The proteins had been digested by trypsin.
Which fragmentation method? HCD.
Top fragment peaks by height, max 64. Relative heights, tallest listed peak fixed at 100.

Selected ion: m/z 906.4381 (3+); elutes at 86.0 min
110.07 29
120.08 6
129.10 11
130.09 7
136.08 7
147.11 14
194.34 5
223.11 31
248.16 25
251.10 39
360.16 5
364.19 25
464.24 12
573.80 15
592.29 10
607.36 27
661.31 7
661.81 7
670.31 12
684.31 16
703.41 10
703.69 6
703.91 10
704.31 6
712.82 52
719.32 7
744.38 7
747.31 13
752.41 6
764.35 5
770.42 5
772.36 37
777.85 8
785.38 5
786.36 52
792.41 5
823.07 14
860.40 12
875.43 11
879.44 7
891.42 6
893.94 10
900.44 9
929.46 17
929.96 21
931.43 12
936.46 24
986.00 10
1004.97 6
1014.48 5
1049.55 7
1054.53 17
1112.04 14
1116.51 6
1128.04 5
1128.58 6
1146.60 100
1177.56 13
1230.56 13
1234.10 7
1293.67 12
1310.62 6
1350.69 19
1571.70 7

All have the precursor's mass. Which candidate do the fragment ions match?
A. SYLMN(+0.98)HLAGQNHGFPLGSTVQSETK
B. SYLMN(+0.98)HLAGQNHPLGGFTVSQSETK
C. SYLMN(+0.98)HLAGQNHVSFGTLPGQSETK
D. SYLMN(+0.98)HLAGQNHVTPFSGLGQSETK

A; SYLMN(+0.98)HLAGQNHGFPLGSTVQSETK.

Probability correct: 99%
Fragment ions: y(11) (1146.60), b(14) 2+ (786.36), b(13) 2+ (712.82), b(2) (251.10), a(2) (223.11), H immonium (110.07), b(3) (364.19), y(2) (248.16), y(9) (936.46), y(18) 2+ M+1 (929.96), y(13) (1350.69), y(18) 2+ (929.46), y(20) 2+ (1054.53), b(12) 2+ (684.31), y(11) 2+ (573.80), y(23) 3+ (823.07), y(21) 2+ (1112.04), y(1) (147.11), y(22) 2+ (1177.56), b(11) (1230.56), b(6) (747.31), y(4) (464.24), b(8) (931.43), y(12) (1293.67), b(7) (860.40), y(1)-H2O (129.10), y(5) (592.29), y(19) 2+ (986.00), y(17) 2+ (893.94), p-H2O 3+ (900.44), b(14)-NH3 2+ (777.85), a(6) (719.32), y(10) (1049.55), y(8) (879.44), y(23) 2+ (1234.10), y(1)-NH3 (130.09), y(14) 2+ (744.38), Y immonium (136.08), b(14) (1571.70), b(10) (1116.51), b(13)-NH3 2+ (704.31), b(19)-H2O 2+ (1004.97), y(11)-H2O (1128.58), F immonium (120.08), b(16) 2+ (891.42), y(22) 3+ (785.38), int LMN(+0.98) (360.16), y(7) (792.41)